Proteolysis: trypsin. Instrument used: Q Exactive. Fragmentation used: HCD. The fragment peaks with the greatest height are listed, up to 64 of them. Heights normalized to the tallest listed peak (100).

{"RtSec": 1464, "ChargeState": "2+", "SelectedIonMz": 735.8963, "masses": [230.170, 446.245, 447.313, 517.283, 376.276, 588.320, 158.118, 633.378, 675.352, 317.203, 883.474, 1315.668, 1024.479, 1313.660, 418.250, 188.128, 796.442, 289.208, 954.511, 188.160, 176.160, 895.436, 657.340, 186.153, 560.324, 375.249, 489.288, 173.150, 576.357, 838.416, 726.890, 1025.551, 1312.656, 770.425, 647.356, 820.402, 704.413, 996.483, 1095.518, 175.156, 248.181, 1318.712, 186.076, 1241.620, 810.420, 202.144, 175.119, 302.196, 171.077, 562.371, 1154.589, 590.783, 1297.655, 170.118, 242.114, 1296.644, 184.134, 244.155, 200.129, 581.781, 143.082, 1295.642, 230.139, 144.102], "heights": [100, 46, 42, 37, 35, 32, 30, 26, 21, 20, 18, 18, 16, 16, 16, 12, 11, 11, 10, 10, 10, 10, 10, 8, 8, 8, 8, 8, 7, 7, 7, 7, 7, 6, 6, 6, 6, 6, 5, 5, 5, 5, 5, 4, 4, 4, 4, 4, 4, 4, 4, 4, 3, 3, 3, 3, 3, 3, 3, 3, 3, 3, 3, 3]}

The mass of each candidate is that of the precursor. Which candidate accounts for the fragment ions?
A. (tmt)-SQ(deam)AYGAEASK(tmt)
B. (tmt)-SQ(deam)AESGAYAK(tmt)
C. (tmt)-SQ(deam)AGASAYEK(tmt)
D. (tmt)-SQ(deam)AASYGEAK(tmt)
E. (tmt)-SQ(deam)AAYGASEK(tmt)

D
The counts of b and y ions that match are 8 for A, 10 for B, 8 for C, 18 for D and 10 for E.

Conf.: 0.99
Interpreted peaks: tag ion = 230.17, b2 = 446.25, y2 = 447.31, b3 = 517.28, y1 = 376.28, b4 = 588.32, y4 = 633.38, b5 = 675.35, b1 = 317.20, y6 = 883.47, b8 = 1024.48, a2 = 418.25, y5 = 796.44, a1 = 289.21, y7 = 954.51, b7 = 895.44, b5-18 = 657.34, a4 = 560.32, a3 = 489.29, y3 = 576.36, b6 = 838.42, p-18(2+) = 726.89, y8 = 1025.55, a5 = 647.36, b6-18 = 820.40, a8 = 996.48, b9 = 1095.52, a6 = 810.42, y9 = 1154.59, internal AA = 143.08